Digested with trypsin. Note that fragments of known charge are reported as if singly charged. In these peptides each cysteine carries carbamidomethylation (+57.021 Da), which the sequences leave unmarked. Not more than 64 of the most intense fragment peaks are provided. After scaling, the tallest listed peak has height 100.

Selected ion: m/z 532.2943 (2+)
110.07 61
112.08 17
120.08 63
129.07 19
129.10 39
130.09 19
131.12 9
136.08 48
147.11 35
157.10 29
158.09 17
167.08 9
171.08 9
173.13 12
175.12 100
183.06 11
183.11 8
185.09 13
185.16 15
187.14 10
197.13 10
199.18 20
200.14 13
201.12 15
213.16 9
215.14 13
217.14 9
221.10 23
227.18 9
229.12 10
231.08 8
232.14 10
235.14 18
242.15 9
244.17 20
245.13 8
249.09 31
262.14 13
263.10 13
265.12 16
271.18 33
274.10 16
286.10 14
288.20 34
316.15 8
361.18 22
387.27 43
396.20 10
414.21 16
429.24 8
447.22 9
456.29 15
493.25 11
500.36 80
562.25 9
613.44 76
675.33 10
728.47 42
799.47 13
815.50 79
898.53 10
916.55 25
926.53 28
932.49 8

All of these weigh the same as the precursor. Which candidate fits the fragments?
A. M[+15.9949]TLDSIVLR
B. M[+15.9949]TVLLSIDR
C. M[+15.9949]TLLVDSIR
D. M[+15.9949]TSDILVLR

Option: D; peptide: M[+15.9949]TSDILVLR. Matched b and y ions per candidate: 7 for A, 4 for B, 5 for C and 9 for D.

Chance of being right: 0.99
Annotated peaks: 158.09 -> y1-NH3; 175.12 -> y1; 185.09 -> b2-CH4SO; 185.16 -> int(LV-CO); 199.18 -> int(IL-CO); 201.12 -> int(DI-CO); 213.16 -> int(LV); 221.10 -> a2; 227.18 -> int(IL); 229.12 -> int(DI); 231.08 -> b2-H2O; 249.09 -> b2; 271.18 -> y2-NH3; 288.20 -> y2; 316.15 -> int(SDI); 387.27 -> y3; 429.24 -> int(SDIL); 500.36 -> y4; 613.44 -> y5; 728.47 -> y6; 815.50 -> y7; 898.53 -> y8-H2O; 916.55 -> y8